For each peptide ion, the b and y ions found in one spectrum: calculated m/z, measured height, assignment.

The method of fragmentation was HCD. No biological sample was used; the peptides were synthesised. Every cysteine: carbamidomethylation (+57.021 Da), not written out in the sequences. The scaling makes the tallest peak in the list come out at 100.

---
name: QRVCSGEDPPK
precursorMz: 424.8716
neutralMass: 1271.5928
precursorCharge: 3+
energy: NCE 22
mz: [147.1128, 244.1656, 341.2183, 384.2354, 466.6982, 544.2661, 631.2980, 642.3093, 729.3414]
rel_int: [14, 15, 100, 9, 26, 9, 9, 22, 13]
ann: ["y1", "y2", "y3", "b3", "b8^2", "b4", "b5", "y6", "y7"]

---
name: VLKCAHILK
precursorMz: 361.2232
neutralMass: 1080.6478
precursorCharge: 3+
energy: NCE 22
mz: [147.1128, 187.1441, 213.1598, 251.1463, 255.6736, 260.1969, 291.1921, 355.1943, 371.2074, 373.2809, 411.7364, 435.2549, 468.2784, 491.7970, 501.2854, 510.3398, 572.3225, 581.3770, 709.3814, 741.4076, 822.4655, 869.5026]
rel_int: [13, 1, 12, 1, 2, 10, 1, 8, 9, 7, 7, 100, 3, 77, 1, 4, 1, 6, 3, 31, 1, 1]
ann: ["y1", "y3^2", "b2", "b4^2", "y4^2", "y2", "y5^2", "b6^2", "y6^2", "y3", "b7^2", "y7^2", "b8^2", "y8^2", "b4", "y4", "b5", "y5", "b6", "y6", "b7", "y7"]

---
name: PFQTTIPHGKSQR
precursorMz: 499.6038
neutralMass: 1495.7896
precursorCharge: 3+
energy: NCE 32
mz: [175.1190, 245.1284, 303.1775, 356.6961, 373.1870, 390.2096, 405.2225, 461.7645, 512.2883, 562.8122, 575.3260, 626.8415, 700.3757, 712.3849, 809.4377, 922.5217, 1023.5694, 1124.6171]
rel_int: [10, 21, 2, 15, 12, 8, 54, 3, 6, 28, 31, 20, 29, 12, 100, 7, 6, 7]
ann: ["y1", "b2", "y2", "y6^2", "b3", "y3", "y7^2", "y8^2", "y9^2", "y10^2", "y5", "y11^2", "y12^2", "y6", "y7", "y8", "y9", "y10"]

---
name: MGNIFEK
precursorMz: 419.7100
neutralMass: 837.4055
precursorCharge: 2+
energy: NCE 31
mz: [147.1128, 189.0692, 276.1554, 303.1122, 423.2238, 536.3079, 650.3508, 707.3723]
rel_int: [40, 13, 18, 17, 46, 12, 30, 100]
ann: ["y1", "b2", "y2", "b3", "y3", "y4", "y5", "y6"]